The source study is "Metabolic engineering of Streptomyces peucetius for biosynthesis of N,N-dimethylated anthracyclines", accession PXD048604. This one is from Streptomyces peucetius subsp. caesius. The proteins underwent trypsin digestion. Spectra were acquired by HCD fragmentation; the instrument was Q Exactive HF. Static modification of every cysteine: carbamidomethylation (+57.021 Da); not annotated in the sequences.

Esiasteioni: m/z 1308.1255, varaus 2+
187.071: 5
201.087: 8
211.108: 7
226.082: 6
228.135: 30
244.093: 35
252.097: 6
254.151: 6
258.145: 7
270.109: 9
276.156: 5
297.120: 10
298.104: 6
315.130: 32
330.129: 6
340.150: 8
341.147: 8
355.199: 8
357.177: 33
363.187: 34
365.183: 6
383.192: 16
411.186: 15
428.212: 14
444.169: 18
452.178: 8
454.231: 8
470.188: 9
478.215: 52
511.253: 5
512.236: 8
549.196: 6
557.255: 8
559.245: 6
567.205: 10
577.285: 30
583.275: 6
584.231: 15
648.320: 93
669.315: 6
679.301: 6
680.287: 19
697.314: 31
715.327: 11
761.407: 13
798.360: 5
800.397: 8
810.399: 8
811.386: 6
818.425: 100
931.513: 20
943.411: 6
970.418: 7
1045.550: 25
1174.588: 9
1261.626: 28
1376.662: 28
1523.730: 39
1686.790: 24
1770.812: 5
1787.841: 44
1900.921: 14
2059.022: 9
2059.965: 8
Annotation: {"276.156": "y(2)+ +EK", "363.187": "y(3)+ +S", "478.215": "y(4)+ +D", "577.285": "y(5)+ +V", "648.320": "y(6)+ +A", "761.407": "y(7)+ +I", "818.425": "y(8)+ +G", "931.513": "y(9)+ +I", "1045.550": "y(10)+ +N", "1174.588": "y(11)+ +E", "1261.626": "y(12)+ +S", "1376.662": "y(13)+ +D", "1523.730": "y(14)+ +F", "1686.790": "y(15)+ +Y", "1787.841": "y(16)+ +T", "1900.921": "y(17)+ +I", "228.135": "b(2)+ +IN", "357.177": "b(3)+ +E", "428.212": "b(4)+ +A", "557.255": "b(5)+ +E", "715.327": "b(7)+ +GT", "258.145": "y(2)-H2O+", "1770.812": "y(16)-NH3+", "211.108": "b(2)-NH3+", "340.150": "b(3)-NH3+", "411.186": "b(4)-NH3+", "697.314": "b(7)-H2O+", "810.399": "b(8)-H2O+", "811.386": "b(8)-NH3+", "187.071": "internal-EG", "201.087": "internal-EA", "226.082": "internal-NE-H2O", "244.093": "internal-NE", "297.120": "internal-NEA-H2O", "315.130": "internal-NEA", "330.129": "internal-EAE"}
Suggested sequence: INEAEGTITYFDSENIGIAVDSEK (near certain)
PTMs: none; Molecular formula: C113H175N27O44; Monoisotopic mass: 2614.2286 Da; Intensity explained: 78%; Backbone bonds with an ion: 20 of 23; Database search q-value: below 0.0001; Organism: Streptomyces peucetius; Neutral mass: 2614.236 Da; Order not shown by the fragments: I1-N2, G6-T7, E23-K24